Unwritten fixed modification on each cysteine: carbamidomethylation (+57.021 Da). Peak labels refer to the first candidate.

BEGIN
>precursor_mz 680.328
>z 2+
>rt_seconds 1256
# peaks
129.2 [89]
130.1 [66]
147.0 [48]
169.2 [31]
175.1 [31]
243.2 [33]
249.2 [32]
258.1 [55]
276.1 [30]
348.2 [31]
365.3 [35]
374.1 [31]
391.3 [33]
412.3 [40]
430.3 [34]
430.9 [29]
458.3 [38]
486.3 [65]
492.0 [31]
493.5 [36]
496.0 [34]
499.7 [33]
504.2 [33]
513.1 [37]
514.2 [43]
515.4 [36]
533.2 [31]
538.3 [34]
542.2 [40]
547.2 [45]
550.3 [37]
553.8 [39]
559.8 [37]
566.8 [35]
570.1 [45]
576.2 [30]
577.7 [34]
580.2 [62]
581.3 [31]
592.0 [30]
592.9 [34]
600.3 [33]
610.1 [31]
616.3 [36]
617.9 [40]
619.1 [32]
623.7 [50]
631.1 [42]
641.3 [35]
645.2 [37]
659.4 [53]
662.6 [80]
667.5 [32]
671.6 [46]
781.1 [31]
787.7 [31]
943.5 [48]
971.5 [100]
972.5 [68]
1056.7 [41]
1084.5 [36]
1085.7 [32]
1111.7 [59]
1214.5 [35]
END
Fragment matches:
  147.0 y1 +K
  276.1 y2 +E
  631.1 y5 +NQI
  787.7 y6 +R
  243.2 b2 +(+42.01)-AE
  458.3 b4 +NT
  971.5 b8
  1084.5 b9 +I
  671.6 prec-H2O²⁺
  972.5 b8 iso1
Interpretation: (+42.01)-AENTDRNQIEK
P(correct): 0.99
Intensity explained: 18%
Backbone bonds with an ion: 7 of 10
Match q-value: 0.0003
Protein match: tRNA pseudouridine(38/39) synthase (Pus3, Q9JI38)
Protein's organism: Mus musculus
Neutral mass: 1358.641 Da
Residues the ladder does not order: A1-E2, N3-T4, N7-Q8

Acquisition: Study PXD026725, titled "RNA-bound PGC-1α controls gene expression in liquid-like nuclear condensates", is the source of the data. Organism(s): Mus musculus. The proteins underwent trypsin digestion. Low-resolution MS/MS; allow 0.5 m/z on fragment masses.